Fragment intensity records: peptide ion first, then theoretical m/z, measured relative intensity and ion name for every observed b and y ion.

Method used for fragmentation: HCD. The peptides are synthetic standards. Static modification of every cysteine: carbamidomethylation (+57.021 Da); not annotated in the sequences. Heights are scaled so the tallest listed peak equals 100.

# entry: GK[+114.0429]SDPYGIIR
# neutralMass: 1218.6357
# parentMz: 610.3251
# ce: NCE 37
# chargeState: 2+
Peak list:
920.48 [28.00] [y8], 833.45 [8.00] [y7], 718.42 [100.00] [y6],
621.37 [4.00] [y5], 502.23 [1.00] [b4], 458.31 [7.00] [y4],
401.29 [1.00] [y3], 387.20 [2.00] [b3], 359.72 [1.00] [y6²⁺],
300.17 [7.00] [b2], 288.20 [5.00] [y2], 175.12 [8.00] [y1]

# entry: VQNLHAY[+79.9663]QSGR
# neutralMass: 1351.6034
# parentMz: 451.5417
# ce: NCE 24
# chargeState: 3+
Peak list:
898.36 [4.00] [y7], 761.30 [10.00] [y6], 690.26 [5.00] [y5],
627.27 [21.00] [y10²⁺], 563.25 [100.00] [y9²⁺], 506.22 [10.00] [y8²⁺],
449.68 [24.00] [y7²⁺], 447.23 [3.00] [y4], 381.15 [3.00] [y6²⁺],
342.18 [1.00] [b3], 319.17 [3.00] [y3], 296.66 [1.00] [b5²⁺],
232.14 [1.00] [y2], 228.13 [13.00] [b2]

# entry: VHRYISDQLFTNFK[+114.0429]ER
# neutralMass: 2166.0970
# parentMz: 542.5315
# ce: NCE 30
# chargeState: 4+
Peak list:
1259.65 [1.00] [b10], 1112.58 [8.00] [b9], 1055.53 [5.00] [y7],
999.50 [18.01] [b8], 908.46 [25.00] [y6], 871.44 [10.00] [b7],
811.41 [3.00] [b13²⁺], 807.41 [30.00] [y5], 737.88 [3.00] [b12²⁺],
706.35 [2.00] [y10²⁺], 693.37 [30.00] [y4], 680.85 [8.00] [b11²⁺],
669.38 [6.00] [b5], 630.33 [12.00] [b10²⁺], 556.80 [62.99] [b9²⁺],
556.30 [4.00] [b4], 546.30 [38.99] [y3], 528.27 [5.00] [y7²⁺],
500.25 [100.00] [b8²⁺], 492.25 [2.00] [b12³⁺], 471.24 [2.00] [y10³⁺],
454.73 [3.00] [y6²⁺], 454.24 [5.00] [b11³⁺], 436.22 [14.00] [b7²⁺],
404.21 [3.00] [y5²⁺], 393.24 [2.00] [b3], 378.71 [3.00] [b6²⁺],
347.19 [10.00] [y4²⁺], 335.20 [4.00] [b5²⁺], 304.16 [25.00] [y2],
278.65 [1.00] [b4²⁺], 273.65 [1.00] [y3²⁺], 237.13 [6.00] [b2],
175.12 [10.00] [y1]